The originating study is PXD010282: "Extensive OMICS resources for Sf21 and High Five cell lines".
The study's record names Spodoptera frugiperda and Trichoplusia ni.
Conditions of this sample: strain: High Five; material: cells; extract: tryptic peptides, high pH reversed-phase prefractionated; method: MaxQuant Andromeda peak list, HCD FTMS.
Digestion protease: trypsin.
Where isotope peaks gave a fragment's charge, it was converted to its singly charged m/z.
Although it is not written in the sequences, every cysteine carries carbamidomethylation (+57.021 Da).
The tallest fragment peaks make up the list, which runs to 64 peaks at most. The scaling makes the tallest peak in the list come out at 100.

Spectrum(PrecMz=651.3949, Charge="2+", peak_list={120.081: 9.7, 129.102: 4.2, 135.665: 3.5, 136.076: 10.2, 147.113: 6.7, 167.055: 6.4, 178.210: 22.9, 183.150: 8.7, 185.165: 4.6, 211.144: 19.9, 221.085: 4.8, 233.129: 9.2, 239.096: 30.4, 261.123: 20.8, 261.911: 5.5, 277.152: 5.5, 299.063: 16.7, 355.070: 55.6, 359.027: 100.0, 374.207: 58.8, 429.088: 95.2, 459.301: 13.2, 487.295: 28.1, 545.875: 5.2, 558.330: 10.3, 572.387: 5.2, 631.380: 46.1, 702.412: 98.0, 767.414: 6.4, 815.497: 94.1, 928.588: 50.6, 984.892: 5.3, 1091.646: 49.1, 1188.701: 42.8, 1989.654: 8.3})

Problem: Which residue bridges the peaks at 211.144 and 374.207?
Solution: Here the gap is 163.063, a match for tyrosine (Y) with its residue mass of 163.063.

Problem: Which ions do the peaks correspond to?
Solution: 702.412 (y8); 815.497 (y9); 374.207 (b3); 928.588 (y10); 1091.646 (y11); 631.380 (y7); 1188.701 (y12); 487.295 (b4); 261.123 (internal PY); 211.144 (b2); 558.330 (internal PYLLA); 136.076 (imm Y); 233.129 (internal PY-28); 183.150 (a2); 147.113 (y1); 129.102 (y1-18)

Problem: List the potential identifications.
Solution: LPYLLAGGGTVLK, probability 99%

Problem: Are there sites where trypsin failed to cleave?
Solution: Zero.

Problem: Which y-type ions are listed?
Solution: y1, y7, y8, y9, y10, y11 and y12.

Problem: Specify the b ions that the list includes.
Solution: b2, b3 and b4.

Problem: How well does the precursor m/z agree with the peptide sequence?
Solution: Compared with the calculated m/z (651.3950), the error amounts to -0.2 ppm.